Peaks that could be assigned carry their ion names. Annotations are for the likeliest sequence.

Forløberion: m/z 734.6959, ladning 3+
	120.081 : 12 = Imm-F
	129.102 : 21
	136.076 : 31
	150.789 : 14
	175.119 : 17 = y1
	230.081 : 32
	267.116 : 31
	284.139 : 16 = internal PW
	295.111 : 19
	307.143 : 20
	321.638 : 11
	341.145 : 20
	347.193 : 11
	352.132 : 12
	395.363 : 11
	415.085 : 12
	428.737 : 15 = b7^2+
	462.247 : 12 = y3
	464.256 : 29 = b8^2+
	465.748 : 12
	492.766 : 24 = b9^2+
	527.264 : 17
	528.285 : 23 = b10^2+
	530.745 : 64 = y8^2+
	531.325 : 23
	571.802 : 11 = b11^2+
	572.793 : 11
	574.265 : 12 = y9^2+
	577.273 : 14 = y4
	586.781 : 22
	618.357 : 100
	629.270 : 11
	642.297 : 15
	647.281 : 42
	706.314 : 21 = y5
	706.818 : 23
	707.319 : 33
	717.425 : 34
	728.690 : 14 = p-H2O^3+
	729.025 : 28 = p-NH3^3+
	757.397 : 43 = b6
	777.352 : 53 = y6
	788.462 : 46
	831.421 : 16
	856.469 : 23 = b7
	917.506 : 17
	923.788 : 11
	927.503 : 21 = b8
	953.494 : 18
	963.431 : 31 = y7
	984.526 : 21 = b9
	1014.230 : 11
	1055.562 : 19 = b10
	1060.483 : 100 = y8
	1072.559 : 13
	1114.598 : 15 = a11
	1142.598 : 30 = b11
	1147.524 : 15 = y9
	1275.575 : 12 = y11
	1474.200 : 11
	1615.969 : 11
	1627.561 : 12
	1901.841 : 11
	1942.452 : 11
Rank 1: FRPNIEVAGASPWAEDTWR
Confidence: secure, 99%
Lower-ranked matches: none close
PTMs: none; Formula: C100H144N28O29; Calculated mass: 2201.0654 Da; Precursor error: +0.2 ppm; Intensity explained: 47%; Cleavages seen: 12 of 18; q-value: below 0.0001; Protein match: MOSC domain-containing protein (ARC, F8UWQ7); Location: 210-228; Species: Chlamydomonas reinhardtii; Stretches of unproven order: F1-E6, T17-W18

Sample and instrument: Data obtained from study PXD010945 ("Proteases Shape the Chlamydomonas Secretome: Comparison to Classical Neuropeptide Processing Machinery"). Organism: Chlamydomonas reinhardtii. Recorded for this sample: material: soluble secretome of mating gametes; extract: SDS-PAGE gel slice, tryptic digest. Protein digestion was performed with trypsin. Measured on Orbitrap Fusion.